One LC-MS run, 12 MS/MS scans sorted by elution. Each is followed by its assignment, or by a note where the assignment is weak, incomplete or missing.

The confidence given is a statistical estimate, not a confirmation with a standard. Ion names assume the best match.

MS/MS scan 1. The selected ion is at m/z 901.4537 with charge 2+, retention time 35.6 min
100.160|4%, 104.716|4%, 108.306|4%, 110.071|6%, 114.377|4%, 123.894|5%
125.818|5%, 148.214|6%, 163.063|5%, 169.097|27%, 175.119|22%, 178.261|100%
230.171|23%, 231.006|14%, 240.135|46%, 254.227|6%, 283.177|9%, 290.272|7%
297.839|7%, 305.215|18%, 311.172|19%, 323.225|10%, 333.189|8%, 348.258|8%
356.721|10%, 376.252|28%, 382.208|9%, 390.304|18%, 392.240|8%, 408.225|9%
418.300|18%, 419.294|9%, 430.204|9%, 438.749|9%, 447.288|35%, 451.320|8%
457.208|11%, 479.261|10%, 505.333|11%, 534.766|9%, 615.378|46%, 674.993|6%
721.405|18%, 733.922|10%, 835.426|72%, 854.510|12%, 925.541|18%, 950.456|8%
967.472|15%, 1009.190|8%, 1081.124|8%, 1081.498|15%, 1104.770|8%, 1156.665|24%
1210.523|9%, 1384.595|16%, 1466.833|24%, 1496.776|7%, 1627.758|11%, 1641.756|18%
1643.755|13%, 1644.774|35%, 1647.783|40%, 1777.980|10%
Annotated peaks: 175.119 -> y1; 333.189 -> y3; 835.426 -> y8; 950.456 -> y9; 1081.498 -> y10; 1210.523 -> y11; 1384.595 -> y13; 418.300 -> b1; 505.333 -> b2; 721.405 -> b4; 967.472 -> b6; 1627.758 -> b13; 430.204 -> y4-NH3; 390.304 -> a1; 305.215 -> cleaved tag
Best candidate: (+304.21)-LSSEMN(+0.98)TSTVNSAR
Est. probability: 99%
Intensity explained: 26%
Neutral mass: 1800.893 Da

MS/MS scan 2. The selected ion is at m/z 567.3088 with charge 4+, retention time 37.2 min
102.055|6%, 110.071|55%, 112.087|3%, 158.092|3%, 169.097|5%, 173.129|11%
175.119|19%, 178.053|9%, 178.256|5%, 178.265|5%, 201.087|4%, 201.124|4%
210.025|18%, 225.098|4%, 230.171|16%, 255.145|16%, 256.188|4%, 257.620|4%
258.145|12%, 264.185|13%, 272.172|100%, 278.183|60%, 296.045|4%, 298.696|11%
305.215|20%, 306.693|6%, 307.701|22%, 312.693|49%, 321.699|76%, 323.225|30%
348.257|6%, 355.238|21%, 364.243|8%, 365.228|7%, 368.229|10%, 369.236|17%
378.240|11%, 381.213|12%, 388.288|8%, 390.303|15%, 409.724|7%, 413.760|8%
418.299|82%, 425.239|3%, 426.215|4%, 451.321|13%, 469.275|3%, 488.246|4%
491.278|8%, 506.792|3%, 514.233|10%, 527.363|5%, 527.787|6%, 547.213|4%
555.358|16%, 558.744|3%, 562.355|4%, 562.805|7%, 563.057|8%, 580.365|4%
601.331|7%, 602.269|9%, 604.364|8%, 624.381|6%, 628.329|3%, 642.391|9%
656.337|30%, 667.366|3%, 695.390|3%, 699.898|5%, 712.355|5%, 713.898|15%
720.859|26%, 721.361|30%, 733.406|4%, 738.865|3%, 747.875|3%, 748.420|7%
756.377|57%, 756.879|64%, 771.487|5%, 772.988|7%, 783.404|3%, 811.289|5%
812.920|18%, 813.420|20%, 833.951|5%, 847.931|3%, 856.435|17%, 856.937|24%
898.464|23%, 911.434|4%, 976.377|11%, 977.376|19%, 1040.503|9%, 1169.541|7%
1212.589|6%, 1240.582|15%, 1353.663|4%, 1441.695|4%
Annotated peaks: 175.119 -> y1; 272.172 -> y2; 488.246 -> y4; 601.331 -> y5; 898.464 -> y8; 527.787 -> y9++; 656.337 -> y12++; 720.859 -> y13++; 756.377 -> y14++; 812.920 -> y15++; 856.435 -> y16++; 418.299 -> b1; 555.358 -> b2; 278.183 -> b2++; 642.391 -> b3; 321.699 -> b3++; 378.240 -> b4++; 413.760 -> b5++; 506.792 -> b7++; 733.406 -> b11++; 158.092 -> y1-NH3; 255.145 -> y2-NH3; 783.404 -> y7-H2O; 624.381 -> b3-H2O; 312.693 -> b3-H2O++; 369.236 -> b4-H2O++; 469.275 -> b6-H2O++; 390.303 -> a1; 527.363 -> a2; 562.805 -> precursor-H2O++++; 563.057 -> precursor-NH3++++; 169.097 -> int PA; 173.129 -> int SL-CO; 201.087 -> int AE; 201.124 -> int SL; 225.098 -> int HS; 102.055 -> immonium E; 110.071 -> immonium H; 112.087 -> immonium R-NH3; 305.215 -> cleaved tag; 721.361 -> y13++ 13C; 756.879 -> y14++ 13C; 813.420 -> y15++ 13C; 856.937 -> y16++ 13C
Best candidate: (+304.21)-IHSLAEGAERPAEISEPR
Est. probability: 99%
Intensity explained: 68%
Neutral mass: 2265.206 Da
Cleavage: one end was not made by the enzyme

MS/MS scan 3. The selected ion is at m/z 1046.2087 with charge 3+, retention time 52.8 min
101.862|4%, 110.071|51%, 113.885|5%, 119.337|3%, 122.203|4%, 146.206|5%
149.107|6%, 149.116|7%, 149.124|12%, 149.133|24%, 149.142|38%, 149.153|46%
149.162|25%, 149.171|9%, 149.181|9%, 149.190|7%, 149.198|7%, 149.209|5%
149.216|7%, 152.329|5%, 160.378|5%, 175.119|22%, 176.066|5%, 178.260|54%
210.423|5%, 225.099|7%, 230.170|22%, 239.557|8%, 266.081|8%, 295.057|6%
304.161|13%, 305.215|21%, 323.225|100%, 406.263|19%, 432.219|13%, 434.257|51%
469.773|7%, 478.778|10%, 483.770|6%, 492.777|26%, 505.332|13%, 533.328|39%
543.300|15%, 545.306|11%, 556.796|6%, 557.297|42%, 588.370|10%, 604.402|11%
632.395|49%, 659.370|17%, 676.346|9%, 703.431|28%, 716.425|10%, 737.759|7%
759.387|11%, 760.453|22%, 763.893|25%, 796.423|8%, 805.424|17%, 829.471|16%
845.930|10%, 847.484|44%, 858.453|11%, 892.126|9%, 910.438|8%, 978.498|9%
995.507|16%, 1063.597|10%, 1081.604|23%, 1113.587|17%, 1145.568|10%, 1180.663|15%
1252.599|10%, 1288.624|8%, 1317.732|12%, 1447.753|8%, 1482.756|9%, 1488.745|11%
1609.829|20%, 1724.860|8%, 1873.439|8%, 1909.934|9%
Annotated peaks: 175.119 -> y1; 434.257 -> b1; 533.328 -> b2; 632.395 -> b3; 703.431 -> b4; 760.453 -> b5; 847.484 -> b6; 492.777 -> b7++; 1113.587 -> b8; 557.297 -> b8++; 763.893 -> b12++; 829.471 -> b6-H2O; 483.770 -> b7-H2O++; 406.263 -> a1; 505.332 -> a2; 604.402 -> a3; 110.071 -> immonium H; 305.215 -> cleaved tag
Best candidate: (+304.21)-EVVAGSHELGQDYEHVTMLQERFR via the M+2 peak
Est. probability: 85%
Intensity explained: 38%
Neutral mass: 3135.604 Da (M+2 peak)

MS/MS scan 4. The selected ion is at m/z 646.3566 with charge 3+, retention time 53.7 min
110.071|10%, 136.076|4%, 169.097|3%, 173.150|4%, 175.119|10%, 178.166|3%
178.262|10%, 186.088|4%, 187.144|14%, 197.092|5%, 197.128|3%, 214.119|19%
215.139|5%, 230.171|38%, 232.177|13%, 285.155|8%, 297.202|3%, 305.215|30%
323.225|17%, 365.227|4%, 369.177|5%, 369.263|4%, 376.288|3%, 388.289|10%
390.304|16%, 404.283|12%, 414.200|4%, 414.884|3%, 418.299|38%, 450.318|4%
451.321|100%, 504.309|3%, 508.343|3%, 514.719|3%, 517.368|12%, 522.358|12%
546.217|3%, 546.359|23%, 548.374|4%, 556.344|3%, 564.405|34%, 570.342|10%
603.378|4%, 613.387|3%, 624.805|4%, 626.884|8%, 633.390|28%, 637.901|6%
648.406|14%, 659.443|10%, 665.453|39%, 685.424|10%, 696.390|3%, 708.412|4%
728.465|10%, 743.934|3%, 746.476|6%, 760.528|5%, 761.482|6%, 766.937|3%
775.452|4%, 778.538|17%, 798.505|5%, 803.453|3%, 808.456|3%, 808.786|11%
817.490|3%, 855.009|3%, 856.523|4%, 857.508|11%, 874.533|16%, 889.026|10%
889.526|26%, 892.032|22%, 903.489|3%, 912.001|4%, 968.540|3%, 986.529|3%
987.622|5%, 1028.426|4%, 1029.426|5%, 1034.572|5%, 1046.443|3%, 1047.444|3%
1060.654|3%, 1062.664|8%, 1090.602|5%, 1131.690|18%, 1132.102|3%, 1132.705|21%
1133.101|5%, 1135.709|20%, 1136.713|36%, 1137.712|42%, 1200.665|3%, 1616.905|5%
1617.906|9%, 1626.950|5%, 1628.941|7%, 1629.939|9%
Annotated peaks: 451.321 -> y1; 564.405 -> y2; 665.453 -> y3; 778.538 -> y4; 214.119 -> b2; 285.155 -> b3; 414.200 -> b4; 1046.443 -> b10; 760.528 -> y4-H2O; 197.092 -> b2-NH3; 1028.426 -> b10-H2O; 305.215 -> cleaved tag; 1047.444 -> b10 13C
Best candidate: VNAESTENNSLLTIK(+304.21)
Est. probability: 99%
Intensity explained: 26%
Neutral mass: 1936.048 Da

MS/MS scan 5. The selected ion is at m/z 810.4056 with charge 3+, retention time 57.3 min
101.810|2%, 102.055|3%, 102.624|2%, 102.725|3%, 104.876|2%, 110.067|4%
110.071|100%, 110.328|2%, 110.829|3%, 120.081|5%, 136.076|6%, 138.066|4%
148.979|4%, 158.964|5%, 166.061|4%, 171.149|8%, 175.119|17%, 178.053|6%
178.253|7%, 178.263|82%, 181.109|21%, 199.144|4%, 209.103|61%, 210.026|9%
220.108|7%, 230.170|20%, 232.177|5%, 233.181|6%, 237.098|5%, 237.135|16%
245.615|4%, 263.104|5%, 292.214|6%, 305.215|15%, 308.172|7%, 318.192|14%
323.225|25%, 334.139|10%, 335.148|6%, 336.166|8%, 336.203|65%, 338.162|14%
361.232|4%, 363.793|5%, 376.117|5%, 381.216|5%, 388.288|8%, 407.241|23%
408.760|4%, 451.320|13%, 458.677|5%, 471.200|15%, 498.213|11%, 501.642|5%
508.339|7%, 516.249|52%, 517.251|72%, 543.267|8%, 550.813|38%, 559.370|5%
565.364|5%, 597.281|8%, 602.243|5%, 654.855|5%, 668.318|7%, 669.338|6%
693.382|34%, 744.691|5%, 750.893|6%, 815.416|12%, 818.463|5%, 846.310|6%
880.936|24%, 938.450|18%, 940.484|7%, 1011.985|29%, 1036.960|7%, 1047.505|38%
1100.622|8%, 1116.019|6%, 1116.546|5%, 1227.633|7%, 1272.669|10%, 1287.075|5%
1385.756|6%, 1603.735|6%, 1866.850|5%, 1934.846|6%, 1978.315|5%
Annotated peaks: 175.119 -> y1; 335.148 -> y2; 498.213 -> y3; 597.281 -> y4; 668.318 -> y5; 1100.622 -> y6; 550.813 -> y6++; 1272.669 -> y8; 1385.756 -> y9; 693.382 -> y9++; 750.893 -> y10++; 815.416 -> y11++; 880.936 -> y12++; 938.450 -> y13++; 1011.985 -> y14++; 1047.505 -> y15++; 199.144 -> b2; 336.203 -> b3; 407.241 -> b4; 669.338 -> b6; 318.192 -> b3-H2O; 171.149 -> a2; 181.109 -> int HA-CO; 209.103 -> int HA; 237.135 -> int VH; 263.104 -> int FD; 308.172 -> int VHA; 334.139 -> int AFD; 376.117 -> int DME; 471.200 -> int HAFD; 102.055 -> immonium E; 110.071 -> immonium H; 120.081 -> immonium F; 136.076 -> immonium Y; 305.215 -> cleaved tag
Best candidate: VVHAFDMEDLGDK(+304.21)AVYC(+57.02)R
Est. probability: 99%
Intensity explained: 56%
Neutral mass: 2428.195 Da

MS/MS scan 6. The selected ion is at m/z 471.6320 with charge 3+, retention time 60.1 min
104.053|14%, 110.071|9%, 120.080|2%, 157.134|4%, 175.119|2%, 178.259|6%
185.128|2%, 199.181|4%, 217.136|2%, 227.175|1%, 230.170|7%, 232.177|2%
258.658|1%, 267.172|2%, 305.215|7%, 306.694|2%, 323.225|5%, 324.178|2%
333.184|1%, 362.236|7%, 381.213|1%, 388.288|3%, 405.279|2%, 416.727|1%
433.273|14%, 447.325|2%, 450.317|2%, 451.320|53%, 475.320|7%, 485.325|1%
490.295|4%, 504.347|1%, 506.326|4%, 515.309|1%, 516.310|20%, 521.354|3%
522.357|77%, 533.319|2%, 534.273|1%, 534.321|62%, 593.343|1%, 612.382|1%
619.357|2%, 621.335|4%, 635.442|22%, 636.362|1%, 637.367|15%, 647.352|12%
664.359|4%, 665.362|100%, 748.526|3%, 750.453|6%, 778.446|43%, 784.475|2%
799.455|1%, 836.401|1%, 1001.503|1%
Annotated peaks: 451.320 -> y1; 522.357 -> y2; 635.442 -> y3; 748.526 -> y4; 362.236 -> b1; 433.273 -> b2; 534.321 -> b3; 665.362 -> b4; 778.446 -> b5; 504.347 -> y2-H2O; 516.310 -> b3-H2O; 647.352 -> b4-H2O; 405.279 -> a2; 506.326 -> a3; 637.367 -> a4; 750.453 -> a5; 157.134 -> int LA-CO; 185.128 -> int LA; 199.181 -> int LL-CO; 227.175 -> int LL; 104.053 -> immonium M; 305.215 -> cleaved tag
Best candidate: (+304.21)-GATMLLAK(+304.21)
Est. probability: 99%
Intensity explained: 84%
Neutral mass: 1411.874 Da
Cleavage: one end was not made by the enzyme

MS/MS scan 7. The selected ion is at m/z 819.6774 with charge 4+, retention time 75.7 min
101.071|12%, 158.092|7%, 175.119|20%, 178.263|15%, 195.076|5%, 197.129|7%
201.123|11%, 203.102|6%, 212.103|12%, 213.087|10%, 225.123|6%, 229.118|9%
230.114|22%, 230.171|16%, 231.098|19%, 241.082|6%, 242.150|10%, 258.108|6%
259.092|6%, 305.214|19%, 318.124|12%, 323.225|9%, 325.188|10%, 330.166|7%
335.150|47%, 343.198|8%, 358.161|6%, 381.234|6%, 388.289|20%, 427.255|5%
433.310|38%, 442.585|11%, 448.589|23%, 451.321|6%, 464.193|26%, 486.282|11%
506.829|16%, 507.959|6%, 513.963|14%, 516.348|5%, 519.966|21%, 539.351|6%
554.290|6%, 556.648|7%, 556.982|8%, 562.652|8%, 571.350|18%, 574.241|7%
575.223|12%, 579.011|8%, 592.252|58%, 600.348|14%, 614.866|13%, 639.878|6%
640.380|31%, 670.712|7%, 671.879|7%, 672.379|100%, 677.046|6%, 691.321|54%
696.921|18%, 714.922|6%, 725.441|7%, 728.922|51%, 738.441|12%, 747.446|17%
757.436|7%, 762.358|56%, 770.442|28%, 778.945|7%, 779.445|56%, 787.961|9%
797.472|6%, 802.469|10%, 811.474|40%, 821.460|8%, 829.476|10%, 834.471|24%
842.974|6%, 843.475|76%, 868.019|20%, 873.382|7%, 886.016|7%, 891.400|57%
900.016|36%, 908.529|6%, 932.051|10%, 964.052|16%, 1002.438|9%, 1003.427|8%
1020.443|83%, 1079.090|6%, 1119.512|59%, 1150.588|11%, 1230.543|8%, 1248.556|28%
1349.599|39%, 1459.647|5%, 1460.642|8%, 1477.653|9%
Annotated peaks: 175.119 -> y1; 335.150 -> y2; 464.193 -> y3; 592.252 -> y4; 691.321 -> y5; 762.358 -> y6; 891.400 -> y7; 1020.443 -> y8; 1119.512 -> y9; 1248.556 -> y10; 1349.599 -> y11; 1477.653 -> y12; 433.310 -> b1; 506.829 -> b3++; 571.350 -> b4++; 381.234 -> b4+++; 614.866 -> b5++; 672.379 -> b6++; 448.589 -> b6+++; 728.922 -> b7++; 486.282 -> b7+++; 779.445 -> b8++; 519.966 -> b8+++; 843.475 -> b9++; 562.652 -> b9+++; 900.016 -> b10++; 600.348 -> b10+++; 964.052 -> b11++; 1079.090 -> b13++; 158.092 -> y1-NH3; 318.124 -> y2-NH3; 574.241 -> y4-H2O; 575.223 -> y4-NH3; 873.382 -> y7-H2O; 1002.438 -> y8-H2O; 1230.543 -> y10-H2O; 1459.647 -> y12-H2O; 1460.642 -> y12-NH3; 770.442 -> b8-H2O++; 834.471 -> b9-H2O++; 201.123 -> int DL-CO; 203.102 -> int TE-CO; 212.103 -> int TQ-H2O; 213.087 -> int TE-H2O; 229.118 -> int DL; 230.114 -> int TQ; 231.098 -> int TE; 241.082 -> int EE-H2O; 242.150 -> int QL; 258.108 -> int QE; 259.092 -> int EE; 325.188 -> int LTQ-H2O; 330.166 -> int DLT; 343.198 -> int LTQ; 358.161 -> int EVE; 101.071 -> immonium Q; 305.214 -> cleaved tag
Best candidate: (+304.21)-KK(+304.21)M(+15.99)ESDLTQLQTEVEEAVQEC(+57.02)R
Est. probability: 95%
Intensity explained: 75%
Neutral mass: 3274.680 Da

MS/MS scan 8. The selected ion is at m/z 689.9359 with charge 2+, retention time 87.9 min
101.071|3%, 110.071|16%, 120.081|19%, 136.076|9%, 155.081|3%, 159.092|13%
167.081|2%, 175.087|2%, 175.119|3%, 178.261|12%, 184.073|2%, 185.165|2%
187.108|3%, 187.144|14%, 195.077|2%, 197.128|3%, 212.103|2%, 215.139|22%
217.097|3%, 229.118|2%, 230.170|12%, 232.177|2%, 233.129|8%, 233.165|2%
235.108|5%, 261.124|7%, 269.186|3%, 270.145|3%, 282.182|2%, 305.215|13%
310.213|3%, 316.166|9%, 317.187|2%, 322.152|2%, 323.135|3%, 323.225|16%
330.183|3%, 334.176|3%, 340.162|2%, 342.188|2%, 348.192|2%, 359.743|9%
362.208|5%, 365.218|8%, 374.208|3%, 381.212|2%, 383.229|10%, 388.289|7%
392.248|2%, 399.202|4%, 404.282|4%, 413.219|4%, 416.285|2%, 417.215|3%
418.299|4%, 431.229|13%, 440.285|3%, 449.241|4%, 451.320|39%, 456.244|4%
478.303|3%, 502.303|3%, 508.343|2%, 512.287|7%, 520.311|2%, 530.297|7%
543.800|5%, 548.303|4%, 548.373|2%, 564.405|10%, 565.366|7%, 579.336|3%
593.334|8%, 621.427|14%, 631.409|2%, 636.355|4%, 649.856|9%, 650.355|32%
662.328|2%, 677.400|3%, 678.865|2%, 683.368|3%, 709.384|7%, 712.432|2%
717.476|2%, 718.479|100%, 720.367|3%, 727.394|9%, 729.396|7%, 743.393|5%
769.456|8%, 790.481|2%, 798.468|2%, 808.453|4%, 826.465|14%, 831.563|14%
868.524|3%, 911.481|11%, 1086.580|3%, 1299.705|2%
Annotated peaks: 451.320 -> y1; 564.405 -> y2; 621.427 -> y3; 718.479 -> y4; 831.563 -> y5; 416.285 -> y5++; 215.139 -> b2; 362.208 -> b3; 449.241 -> b4; 197.128 -> b2-H2O; 431.229 -> b4-H2O; 530.297 -> b5-H2O; 187.144 -> a2; 310.213 -> int VLP; 316.166 -> int FSV-H2O; 330.183 -> int LFS-H2O; 334.176 -> int FSV; 348.192 -> int LFS; 120.081 -> immonium F; 305.215 -> cleaved tag
Best candidate: TLFSVLPGLK(+304.21)
Est. probability: 99%
Intensity explained: 42%
Neutral mass: 1377.857 Da

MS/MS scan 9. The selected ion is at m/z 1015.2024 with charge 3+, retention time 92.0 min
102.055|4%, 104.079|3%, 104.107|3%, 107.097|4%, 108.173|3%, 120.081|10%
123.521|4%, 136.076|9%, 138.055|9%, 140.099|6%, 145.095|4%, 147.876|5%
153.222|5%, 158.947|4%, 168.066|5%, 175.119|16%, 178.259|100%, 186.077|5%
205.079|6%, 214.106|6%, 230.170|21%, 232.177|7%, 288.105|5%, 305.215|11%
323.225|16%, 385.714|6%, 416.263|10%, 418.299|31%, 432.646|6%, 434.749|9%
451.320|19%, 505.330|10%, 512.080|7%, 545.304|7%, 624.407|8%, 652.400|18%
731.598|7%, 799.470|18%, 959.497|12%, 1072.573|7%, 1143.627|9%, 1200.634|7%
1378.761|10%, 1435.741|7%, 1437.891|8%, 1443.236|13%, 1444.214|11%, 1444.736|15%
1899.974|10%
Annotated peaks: 175.119 -> y1; 416.263 -> y3; 545.304 -> y4; 1378.761 -> y9; 1899.974 -> y14; 418.299 -> b1; 505.330 -> b2; 652.400 -> b3; 799.470 -> b4; 959.497 -> b5; 1072.573 -> b6; 1143.627 -> b7; 1200.634 -> b8; 624.407 -> a3; 102.055 -> immonium E; 120.081 -> immonium F; 136.076 -> immonium Y; 305.215 -> cleaved tag
Best candidate: (+304.21)-LSFFC(+57.02)LAGYATESGK(+304.21)QEEQIR via the M+1 peak
Est. probability: 99%
Intensity explained: 39%
Neutral mass: 3042.585 Da (M+1 peak)

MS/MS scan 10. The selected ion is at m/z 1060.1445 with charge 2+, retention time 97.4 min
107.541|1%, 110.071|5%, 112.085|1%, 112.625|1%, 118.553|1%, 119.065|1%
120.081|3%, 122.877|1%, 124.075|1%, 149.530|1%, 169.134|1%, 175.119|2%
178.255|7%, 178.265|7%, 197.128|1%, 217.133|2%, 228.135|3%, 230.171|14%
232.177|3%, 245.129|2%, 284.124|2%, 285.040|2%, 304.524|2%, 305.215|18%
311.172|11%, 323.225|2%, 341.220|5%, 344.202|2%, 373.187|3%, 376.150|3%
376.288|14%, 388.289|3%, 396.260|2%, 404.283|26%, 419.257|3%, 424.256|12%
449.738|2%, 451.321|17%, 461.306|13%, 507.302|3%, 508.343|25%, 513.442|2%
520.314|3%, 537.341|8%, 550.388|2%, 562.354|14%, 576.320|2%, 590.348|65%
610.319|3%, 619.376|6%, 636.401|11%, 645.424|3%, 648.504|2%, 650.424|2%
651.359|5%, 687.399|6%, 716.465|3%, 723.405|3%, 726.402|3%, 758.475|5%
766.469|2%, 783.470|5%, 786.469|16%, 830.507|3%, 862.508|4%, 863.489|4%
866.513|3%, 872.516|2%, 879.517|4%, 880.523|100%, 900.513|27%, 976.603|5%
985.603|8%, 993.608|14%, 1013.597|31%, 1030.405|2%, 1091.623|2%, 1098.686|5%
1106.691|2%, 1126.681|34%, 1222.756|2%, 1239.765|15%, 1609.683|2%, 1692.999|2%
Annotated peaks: 451.321 -> y1; 508.343 -> y2; 636.401 -> y3; 783.470 -> y4; 880.523 -> y5; 993.608 -> y6; 1106.691 -> y7; 404.283 -> b1; 461.306 -> b2; 590.348 -> b3; 687.399 -> b4; 786.469 -> b5; 900.513 -> b6; 1013.597 -> b7; 1126.681 -> b8; 1239.765 -> b9; 619.376 -> y3-NH3; 863.489 -> y5-NH3; 376.288 -> a1; 562.354 -> a3; 758.475 -> a5; 872.516 -> a6; 985.603 -> a7; 1098.686 -> a8; 169.134 -> int PV-CO; 197.128 -> int PV; 217.133 -> int PF-CO; 228.135 -> int NL; 245.129 -> int PF; 284.124 -> int GEP; 311.172 -> int PVN; 341.220 -> int NLL; 373.187 -> int PFQ; 424.256 -> int PVNL; 537.341 -> int PVNLL; 650.424 -> int PVNLLI; 120.081 -> immonium F; 305.215 -> cleaved tag
Best candidate: (+304.21)-VGEPVNLLIPFQGK(+304.21)
Est. probability: 99%
Intensity explained: 80%
Neutral mass: 2118.274 Da

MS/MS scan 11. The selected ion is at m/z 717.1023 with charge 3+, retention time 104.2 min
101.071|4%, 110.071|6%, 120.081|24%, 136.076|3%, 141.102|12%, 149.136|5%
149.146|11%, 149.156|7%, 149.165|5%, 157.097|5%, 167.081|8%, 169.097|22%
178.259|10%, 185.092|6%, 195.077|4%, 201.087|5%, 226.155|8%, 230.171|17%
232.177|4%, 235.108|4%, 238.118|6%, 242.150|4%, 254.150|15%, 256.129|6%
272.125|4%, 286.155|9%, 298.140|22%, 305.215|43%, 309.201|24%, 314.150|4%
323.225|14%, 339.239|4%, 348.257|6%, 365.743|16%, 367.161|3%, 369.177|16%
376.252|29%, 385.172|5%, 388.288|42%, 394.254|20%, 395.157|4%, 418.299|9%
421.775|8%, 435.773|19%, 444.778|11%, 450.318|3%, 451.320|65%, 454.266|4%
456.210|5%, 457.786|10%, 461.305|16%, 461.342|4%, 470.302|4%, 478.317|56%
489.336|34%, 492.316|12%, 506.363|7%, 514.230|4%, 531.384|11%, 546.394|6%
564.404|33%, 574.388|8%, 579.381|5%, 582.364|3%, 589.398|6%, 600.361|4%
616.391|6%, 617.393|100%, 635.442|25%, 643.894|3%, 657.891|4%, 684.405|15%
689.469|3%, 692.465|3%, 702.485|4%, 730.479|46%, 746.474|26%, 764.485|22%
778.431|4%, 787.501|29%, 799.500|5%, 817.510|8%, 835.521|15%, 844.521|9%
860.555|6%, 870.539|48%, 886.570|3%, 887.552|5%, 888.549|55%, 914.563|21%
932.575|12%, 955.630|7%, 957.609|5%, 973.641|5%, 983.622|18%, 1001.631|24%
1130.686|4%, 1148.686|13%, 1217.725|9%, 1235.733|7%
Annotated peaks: no assignments
Best candidate: none found
Neutral mass: 2148.285 Da

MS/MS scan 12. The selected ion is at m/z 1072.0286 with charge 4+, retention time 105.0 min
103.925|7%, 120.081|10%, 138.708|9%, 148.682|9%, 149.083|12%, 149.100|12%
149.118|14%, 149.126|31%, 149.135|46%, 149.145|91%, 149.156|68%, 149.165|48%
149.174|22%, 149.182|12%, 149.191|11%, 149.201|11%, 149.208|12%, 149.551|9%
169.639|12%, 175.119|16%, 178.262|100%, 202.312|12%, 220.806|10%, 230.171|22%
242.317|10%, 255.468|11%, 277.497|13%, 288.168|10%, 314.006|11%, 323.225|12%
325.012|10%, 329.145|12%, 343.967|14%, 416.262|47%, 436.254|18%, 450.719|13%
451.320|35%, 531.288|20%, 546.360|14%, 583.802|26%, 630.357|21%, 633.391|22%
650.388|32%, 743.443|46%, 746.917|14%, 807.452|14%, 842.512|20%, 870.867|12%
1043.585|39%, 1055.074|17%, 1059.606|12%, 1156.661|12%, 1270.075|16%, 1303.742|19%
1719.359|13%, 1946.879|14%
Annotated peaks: 175.119 -> y1; 416.262 -> y3; 531.288 -> y4; 630.357 -> y5; 743.443 -> y6; 842.512 -> y7; 1043.585 -> y9; 1156.661 -> y10; 1303.742 -> y11; 546.360 -> b2; 633.391 -> b3; 807.452 -> b5; 329.145 -> int QAE; 120.081 -> immonium F
Best candidate: (+304.21)-QLSSSSGNTDAQAEEDERAQESQIDFLNSVIVDLQR via the M+1 peak
Est. probability: 65%
Other possibilities: (+304.21)-QLSSSSGNTDAQ(+0.98)AEEDERAQESQIDFLNSVIVDLQR (10%); (+304.21)-QLSSSSGNTDAQAEEDERAQ(+0.98)ESQIDFLNSVIVDLQR (10%); (+304.21)-QLSSSSGN(+0.98)TDAQAEEDERAQESQIDFLNSVIVDLQR (5%)
Neutral mass: 4284.085 Da (M+1 peak)

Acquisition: Derived from Mus musculus. Experimental condition: material: heart. The protein sample was treated with trypsin for digestion. Which instrument and fragmentation? Orbitrap Fusion Lumos and HCD.